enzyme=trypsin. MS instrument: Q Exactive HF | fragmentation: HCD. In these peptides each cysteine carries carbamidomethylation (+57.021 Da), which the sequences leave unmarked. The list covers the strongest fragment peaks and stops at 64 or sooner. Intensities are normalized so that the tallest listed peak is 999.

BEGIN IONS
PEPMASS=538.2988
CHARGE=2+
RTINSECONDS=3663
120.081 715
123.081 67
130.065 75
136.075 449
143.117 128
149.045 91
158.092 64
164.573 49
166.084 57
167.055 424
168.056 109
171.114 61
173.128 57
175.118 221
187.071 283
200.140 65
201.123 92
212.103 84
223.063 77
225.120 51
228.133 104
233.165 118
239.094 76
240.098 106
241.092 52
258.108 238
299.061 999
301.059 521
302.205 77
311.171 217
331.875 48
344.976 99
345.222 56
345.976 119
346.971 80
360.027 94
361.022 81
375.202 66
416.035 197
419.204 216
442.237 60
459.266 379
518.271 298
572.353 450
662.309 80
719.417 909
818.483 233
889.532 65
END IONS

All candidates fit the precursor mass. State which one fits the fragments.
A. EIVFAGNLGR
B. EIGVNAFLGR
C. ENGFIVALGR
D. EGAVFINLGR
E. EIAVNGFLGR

EGAVFINLGR, labeled D. Ion types: b and y; matched: 3 for A, 2 for B, 2 for C, 9 for D and 2 for E.

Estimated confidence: secure
Peak identities: 120.081 (imm. F), 143.117 (int AV-CO), 158.092 (y1-NH3), 171.114 (int AV), 175.118 (y1), 187.071 (b2), 200.140 (int IN-CO), 228.133 (int IN), 240.098 (b3-H2O), 258.108 (b3), 345.222 (y3), 375.202 (int FIN), 442.237 (y4-NH3), 459.266 (y4), 572.353 (y5), 719.417 (y6), 818.483 (y7), 889.532 (y8)